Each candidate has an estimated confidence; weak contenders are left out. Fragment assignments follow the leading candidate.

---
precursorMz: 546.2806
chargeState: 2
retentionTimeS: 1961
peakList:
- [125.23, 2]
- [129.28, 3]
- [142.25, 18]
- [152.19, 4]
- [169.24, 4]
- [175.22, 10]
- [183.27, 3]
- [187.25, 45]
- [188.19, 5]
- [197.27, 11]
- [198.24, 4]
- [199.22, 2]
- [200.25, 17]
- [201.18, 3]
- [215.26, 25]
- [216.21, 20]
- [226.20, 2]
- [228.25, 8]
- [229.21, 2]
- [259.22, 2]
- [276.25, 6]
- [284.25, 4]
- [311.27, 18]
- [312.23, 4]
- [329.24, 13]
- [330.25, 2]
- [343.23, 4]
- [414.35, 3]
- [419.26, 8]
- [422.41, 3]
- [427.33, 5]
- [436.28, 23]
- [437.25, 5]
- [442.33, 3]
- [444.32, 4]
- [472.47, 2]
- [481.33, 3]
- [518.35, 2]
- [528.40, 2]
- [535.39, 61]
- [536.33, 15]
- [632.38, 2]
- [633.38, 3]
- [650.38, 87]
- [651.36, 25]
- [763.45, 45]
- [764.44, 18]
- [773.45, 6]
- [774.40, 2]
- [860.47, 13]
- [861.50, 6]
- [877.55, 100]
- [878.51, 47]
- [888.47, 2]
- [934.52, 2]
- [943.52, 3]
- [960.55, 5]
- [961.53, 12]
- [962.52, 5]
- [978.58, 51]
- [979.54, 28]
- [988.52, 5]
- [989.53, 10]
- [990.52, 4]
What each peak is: 175.22 = y1, 276.25 = y2, 436.28 = y3, 535.39 = y4, 650.38 = y5, 763.45 = y6, 877.55 = y7, 978.58 = y8, 215.26 = b2, 329.24 = b3, 442.33 = b4, 419.26 = y3-NH3, 518.35 = y4-NH3, 632.38 = y5-H2O, 633.38 = y5-NH3, 860.47 = y7-NH3, 960.55 = y8-H2O, 961.53 = y8-NH3, 197.27 = b2-H2O, 311.27 = b3-H2O, 187.25 = a2, 414.35 = a4, 437.25 = y3 iso1, 536.33 = y4 iso1, 651.36 = y5 iso1, 764.44 = y6 iso1, 861.50 = y7-NH3 iso1, 878.51 = y7 iso1, 962.52 = y8-NH3 iso1, 979.54 = y8 iso1
Call: ITNLDVC[Carbamidomethyl]TR, confident, 99%
Modifications: carbamidomethylation on C7
Elemental formula: C44H78N14O16S
Calculated mass: 1090.5441 Da
Share of listed intensity explained: 80%
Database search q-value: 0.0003
Observed mass: 1090.547 Da
Residues whose order the peaks leave open: none

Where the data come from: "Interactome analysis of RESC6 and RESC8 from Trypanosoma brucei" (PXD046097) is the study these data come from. Species sampled: Trypanosoma brucei. Protein digestion was performed with trypsin. Data were collected with HCD fragmentation on Orbitrap Fusion Lumos. Expect fragment mass errors of up to 0.5 m/z.